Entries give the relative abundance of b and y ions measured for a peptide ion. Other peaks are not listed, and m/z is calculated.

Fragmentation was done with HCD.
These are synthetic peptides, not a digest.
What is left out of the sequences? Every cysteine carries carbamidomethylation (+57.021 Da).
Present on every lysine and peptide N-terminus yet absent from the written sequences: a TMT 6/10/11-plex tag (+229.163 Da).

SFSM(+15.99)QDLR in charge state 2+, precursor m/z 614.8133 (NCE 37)
288.203:100 <y2>|175.119:17 <y1>|
551.303:9 <b3>|317.202:7 <b1>|
941.424:7 <b6>|464.271:6 <b2>|
531.289:2 <y4>|698.338:2 <b4>|
403.230:1 <y3>

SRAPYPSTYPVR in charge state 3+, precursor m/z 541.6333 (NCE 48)
175.119:100 <y1>|237.155:37 <b2++>|
819.436:25 <y7>|371.240:22 <y3>|
722.383:18 <y6>|494.774:17 <b7++>|
402.732:16 <b5++>|545.298:15 <b8++>|
317.202:12 <b1>|534.303:12 <y4>|
635.351:10 <y5>|321.200:7 <b4++>|
451.258:7 <b6++>|473.303:7 <b2>|
1079.552:7 <y9>|804.457:5 <b5>|
982.499:4 <y8>|274.187:3 <y2>|
410.222:3 <y7++>|641.393:3 <b4>|
186.124:2 <y3++>|272.674:2 <b3++>|
544.340:2 <b3>|626.830:2 <b9++>|
1089.589:2 <b8>

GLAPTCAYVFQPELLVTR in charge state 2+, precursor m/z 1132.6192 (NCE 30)
471.313:100 <b3>|1793.925:47 <y15>|
400.276:46 <b2>|827.499:27 <y7>|
1437.740:23 <b11>|1102.625:21 <y9>|
1162.613:19 <b9>|1063.544:18 <b8>|
601.403:13 <y5>|900.481:13 <b7>|
1201.694:13 <y10>|1364.757:13 <y11>|
287.192:12 <b1>|1309.681:12 <b10>|
175.119:11 <y1>|1864.963:11 <y16>|
955.557:10 <y8>|1435.794:8 <y12>|
669.413:7 <b5>|829.444:7 <b6>|
1595.825:7 <y13>|276.167:4 <y2>|
375.235:4 <y3>|488.319:4 <y4>|
1663.835:4 <b13>|897.466:3 <y15++>|
1696.873:3 <y14>|1776.919:3 <b14>|
568.366:2 <b4>|932.985:2 <y16++>|
1978.047:2 <y17>|730.446:1 <y6>|
1890.003:1 <b15>

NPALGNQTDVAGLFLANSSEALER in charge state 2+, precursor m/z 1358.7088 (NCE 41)
344.213:100 <b1>|512.303:58 <b3>|
441.266:28 <b2>|175.119:27 <y1>|
625.387:23 <b4>|488.283:22 <y4>|
682.409:9 <b5>|796.451:9 <b6>|
1140.585:8 <b9>|704.357:7 <y6>|
976.469:7 <y9>|1576.833:7 <y15>|
791.389:6 <y7>|905.432:6 <y8>|
617.325:5 <y5>|924.510:5 <b7>|
1089.553:5 <y10>|1406.727:5 <y13>|
1477.765:5 <y14>|304.162:4 <y2>|
417.246:4 <y3>|1236.622:4 <y11>|
1367.712:3 <b12>|1025.558:2 <b8>|
1239.653:2 <b10>|1310.690:2 <b11>

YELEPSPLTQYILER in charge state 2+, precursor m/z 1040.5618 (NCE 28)
764.403:100 <b4>|522.276:45 <b2>|
1316.721:32 <y11>|635.360:31 <b3>|
175.119:30 <y1>|393.234:26 <b1>|
948.488:10 <b6>|1132.636:6 <y9>|
417.246:5 <y3>|1445.763:5 <y12>|
304.162:4 <y2>|1558.848:4 <y13>|
530.330:3 <y4>|693.393:3 <y5>|
861.456:3 <b5>|922.499:3 <y7>|
821.452:2 <y6>|1158.624:2 <b8>|
1219.668:2 <y10>|1259.672:2 <b9>|
1687.890:1 <y14>

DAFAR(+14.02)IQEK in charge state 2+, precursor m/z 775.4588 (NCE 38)
603.364:100 <y8++>|376.276:18 <y1>|
345.197:15 <b1>|633.377:15 <y3>|
746.461:13 <y4>|563.303:11 <b3>|
416.234:10 <b2>|505.318:8 <y2>|
634.340:8 <b4>|1174.642:7 <b8>|
1205.720:7 <y8>|587.825:3 <b8++>|
804.457:3 <b5>|567.845:2 <y7++>|
1045.599:2 <b7>|458.793:1 <y5++>|
494.311:1 <y6++>|987.615:1 <y6>|
1134.683:1 <y7>

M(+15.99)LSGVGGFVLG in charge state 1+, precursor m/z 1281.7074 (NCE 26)
1093.591:100 <b9>|1206.675:89 <b10>|
733.412:70 <b5>|994.523:67 <b8>|
577.322:26 <b3>|790.433:23 <b6>|
490.290:22 <b2>|847.455:22 <b7>|
634.343:16 <b4>|377.206:14 <b1>|
705.393:13 <y8>|905.509:9 <y10>

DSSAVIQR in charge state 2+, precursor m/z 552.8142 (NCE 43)
590.298:100 <b4>|689.367:72 <b5>|
175.119:58 <y1>|760.431:42 <y7>|
519.261:21 <b3>|345.197:17 <b1>|
802.451:14 <b6>|303.178:9 <y2>|
432.229:6 <b2>|673.399:6 <y6>|
416.262:5 <y3>|515.330:4 <y4>|
586.367:4 <y5>